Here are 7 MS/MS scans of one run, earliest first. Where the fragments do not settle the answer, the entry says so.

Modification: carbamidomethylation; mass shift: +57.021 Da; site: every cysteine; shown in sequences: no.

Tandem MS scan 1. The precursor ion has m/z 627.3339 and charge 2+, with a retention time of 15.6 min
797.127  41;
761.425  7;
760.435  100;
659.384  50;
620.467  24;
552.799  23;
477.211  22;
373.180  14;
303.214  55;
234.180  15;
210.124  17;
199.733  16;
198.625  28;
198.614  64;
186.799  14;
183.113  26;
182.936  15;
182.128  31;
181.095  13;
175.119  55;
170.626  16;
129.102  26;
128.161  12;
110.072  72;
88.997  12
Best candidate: none found

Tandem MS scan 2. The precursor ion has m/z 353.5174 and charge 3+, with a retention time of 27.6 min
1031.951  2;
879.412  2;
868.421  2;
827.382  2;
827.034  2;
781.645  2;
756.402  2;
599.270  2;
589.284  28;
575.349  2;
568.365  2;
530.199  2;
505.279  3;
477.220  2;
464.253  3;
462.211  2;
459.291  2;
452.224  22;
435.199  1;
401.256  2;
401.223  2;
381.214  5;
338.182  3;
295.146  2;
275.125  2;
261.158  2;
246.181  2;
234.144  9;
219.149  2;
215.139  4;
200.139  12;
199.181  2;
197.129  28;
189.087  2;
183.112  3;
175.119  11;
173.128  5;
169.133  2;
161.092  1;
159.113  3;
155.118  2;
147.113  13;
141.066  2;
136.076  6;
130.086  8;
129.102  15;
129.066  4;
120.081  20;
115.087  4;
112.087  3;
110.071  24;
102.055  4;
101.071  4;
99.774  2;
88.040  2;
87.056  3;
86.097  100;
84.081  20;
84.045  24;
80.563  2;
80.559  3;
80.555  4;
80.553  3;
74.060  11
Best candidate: ELNIHNYR
Estimated confidence: about even, 60%
Fragment matches:
84.045 → immonium E-H2O
86.097 → immonium L/I
87.056 → immonium N
102.055 → a1
110.071 → immonium H
112.087 → immonium R-NH3
136.076 → immonium Y
175.119 → y1
215.139 → a2
295.146 → y4++
338.182 → y2
435.199 → y3-NH3
452.224 → y3
589.284 → y4

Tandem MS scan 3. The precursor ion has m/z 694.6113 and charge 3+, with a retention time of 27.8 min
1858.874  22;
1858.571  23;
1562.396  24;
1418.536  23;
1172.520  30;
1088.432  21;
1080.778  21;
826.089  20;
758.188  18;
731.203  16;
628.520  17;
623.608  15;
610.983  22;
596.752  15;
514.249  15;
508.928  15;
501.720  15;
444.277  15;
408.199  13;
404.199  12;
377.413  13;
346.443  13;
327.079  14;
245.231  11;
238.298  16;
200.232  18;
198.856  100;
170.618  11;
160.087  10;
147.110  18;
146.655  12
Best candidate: unassigned

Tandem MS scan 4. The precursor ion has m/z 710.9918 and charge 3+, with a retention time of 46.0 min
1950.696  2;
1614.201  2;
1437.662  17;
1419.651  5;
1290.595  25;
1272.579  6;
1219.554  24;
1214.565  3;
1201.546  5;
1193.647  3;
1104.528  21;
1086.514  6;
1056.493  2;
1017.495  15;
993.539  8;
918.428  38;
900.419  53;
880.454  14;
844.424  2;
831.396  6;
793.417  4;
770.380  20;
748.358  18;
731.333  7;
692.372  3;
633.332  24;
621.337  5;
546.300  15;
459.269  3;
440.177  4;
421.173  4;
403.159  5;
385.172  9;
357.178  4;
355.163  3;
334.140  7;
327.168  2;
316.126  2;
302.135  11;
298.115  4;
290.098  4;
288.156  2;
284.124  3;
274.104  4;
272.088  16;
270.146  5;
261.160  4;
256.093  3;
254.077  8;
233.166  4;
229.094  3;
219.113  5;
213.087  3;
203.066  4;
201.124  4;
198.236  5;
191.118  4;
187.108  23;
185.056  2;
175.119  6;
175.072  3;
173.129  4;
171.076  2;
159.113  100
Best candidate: no confident match

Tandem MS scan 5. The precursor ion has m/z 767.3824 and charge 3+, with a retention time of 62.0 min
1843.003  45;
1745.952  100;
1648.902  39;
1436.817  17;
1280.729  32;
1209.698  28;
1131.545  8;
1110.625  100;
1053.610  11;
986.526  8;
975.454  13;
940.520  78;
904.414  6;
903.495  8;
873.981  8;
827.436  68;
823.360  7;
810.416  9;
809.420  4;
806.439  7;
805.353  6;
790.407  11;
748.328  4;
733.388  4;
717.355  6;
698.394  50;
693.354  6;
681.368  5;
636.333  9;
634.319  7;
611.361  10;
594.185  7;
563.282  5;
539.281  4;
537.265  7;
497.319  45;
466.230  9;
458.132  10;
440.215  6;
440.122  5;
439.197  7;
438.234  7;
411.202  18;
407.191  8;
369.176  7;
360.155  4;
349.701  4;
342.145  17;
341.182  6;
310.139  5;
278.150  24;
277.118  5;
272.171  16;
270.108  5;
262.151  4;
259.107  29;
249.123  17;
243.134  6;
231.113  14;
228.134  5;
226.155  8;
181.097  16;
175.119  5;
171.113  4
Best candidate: no confident match

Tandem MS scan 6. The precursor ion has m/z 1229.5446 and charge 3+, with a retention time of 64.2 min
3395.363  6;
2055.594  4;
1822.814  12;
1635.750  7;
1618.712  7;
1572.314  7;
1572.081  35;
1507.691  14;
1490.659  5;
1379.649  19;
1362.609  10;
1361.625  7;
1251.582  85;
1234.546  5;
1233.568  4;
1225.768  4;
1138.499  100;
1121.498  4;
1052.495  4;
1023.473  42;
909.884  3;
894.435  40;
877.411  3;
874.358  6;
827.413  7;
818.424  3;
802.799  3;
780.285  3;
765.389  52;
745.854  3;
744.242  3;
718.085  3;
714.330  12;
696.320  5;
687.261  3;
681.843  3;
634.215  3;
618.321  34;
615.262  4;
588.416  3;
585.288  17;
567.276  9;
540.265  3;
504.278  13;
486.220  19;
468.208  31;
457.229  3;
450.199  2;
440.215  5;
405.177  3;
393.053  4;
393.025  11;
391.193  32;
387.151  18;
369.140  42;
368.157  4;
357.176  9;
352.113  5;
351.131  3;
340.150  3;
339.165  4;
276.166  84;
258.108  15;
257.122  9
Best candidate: unassigned

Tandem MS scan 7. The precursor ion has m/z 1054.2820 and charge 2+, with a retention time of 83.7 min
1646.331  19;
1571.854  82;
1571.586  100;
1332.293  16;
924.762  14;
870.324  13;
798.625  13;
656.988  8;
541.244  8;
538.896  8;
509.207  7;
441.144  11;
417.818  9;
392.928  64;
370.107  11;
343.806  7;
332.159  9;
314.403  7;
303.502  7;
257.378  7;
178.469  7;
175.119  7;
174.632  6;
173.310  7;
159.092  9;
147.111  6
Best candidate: not identified

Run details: Sampled organism(s): Schistosoma mansoni. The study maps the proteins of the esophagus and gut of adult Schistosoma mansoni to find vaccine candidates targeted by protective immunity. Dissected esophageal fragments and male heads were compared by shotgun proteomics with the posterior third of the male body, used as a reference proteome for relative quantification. Sample details: material: esophageal fragment; time: adult, 45 days after mouse infection. Peptides were produced with trypsin as the protease.